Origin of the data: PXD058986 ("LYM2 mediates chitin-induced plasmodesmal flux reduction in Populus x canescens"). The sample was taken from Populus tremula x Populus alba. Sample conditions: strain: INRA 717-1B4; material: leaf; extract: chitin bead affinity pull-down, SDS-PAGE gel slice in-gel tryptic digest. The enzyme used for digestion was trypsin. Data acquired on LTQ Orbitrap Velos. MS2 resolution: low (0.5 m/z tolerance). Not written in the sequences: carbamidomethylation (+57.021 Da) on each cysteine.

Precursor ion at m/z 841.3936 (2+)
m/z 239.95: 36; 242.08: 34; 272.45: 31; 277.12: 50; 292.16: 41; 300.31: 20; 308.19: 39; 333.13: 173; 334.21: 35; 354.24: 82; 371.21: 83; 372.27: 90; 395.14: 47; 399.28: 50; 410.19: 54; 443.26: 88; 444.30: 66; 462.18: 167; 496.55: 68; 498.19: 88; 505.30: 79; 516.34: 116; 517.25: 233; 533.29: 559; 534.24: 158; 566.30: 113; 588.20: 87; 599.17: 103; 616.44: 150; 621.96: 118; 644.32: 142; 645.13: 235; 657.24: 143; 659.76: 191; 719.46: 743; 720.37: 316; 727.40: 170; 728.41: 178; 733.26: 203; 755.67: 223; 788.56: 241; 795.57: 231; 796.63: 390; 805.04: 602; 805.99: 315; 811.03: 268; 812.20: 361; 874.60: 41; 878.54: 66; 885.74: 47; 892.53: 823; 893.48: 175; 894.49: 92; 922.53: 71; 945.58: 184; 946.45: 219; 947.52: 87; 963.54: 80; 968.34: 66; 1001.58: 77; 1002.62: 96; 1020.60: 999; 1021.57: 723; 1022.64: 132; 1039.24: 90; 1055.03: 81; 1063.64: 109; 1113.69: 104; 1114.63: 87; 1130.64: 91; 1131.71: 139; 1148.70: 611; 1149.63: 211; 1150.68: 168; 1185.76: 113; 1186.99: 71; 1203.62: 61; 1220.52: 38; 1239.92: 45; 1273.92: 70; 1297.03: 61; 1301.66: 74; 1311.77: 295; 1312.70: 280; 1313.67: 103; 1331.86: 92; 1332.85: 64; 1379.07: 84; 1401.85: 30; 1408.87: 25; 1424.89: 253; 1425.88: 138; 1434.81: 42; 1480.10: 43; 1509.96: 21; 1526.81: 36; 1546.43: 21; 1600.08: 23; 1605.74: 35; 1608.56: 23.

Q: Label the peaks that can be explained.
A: 333.13 y3+; 462.18 y4+; 533.29 y5+; 719.46 y7+; 1020.60 y9+; 1148.70 y10+; 1311.77 y11+; 1424.89 y12+; 371.21 b3+; 963.54 b7+; 1220.52 b10+; 1002.62 y9-H2O+; 1130.64 y10-H2O+; 354.24 b3-NH3+; 517.25 b4-NH3+; 644.32 b5-H2O+; 945.58 b7-H2O+; 946.45 b7-NH3+; 1203.62 b10-NH3+; 516.34 b4-H2O+ or y5-NH3+; 1131.71 b9-H2O+ or y10-NH3+; 720.37 y7+ isotope; 947.52 b7-NH3+ isotope; 1021.57 y9+ isotope; 1312.70 y11+ isotope; 1425.88 y12+ isotope

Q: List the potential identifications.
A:
1. QELYQWDSVAESAR 0.99

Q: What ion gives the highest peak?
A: m/z 1020.60 is identified as y9+, representing the last 9 residues (WDSVAESAR), charge 1+.

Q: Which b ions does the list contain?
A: b3, b7 and b10.

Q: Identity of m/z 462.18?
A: m/z 462.18: y4+, the last 4 residues (ESAR), charge 1+.

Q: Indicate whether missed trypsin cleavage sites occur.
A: The peptide contains none.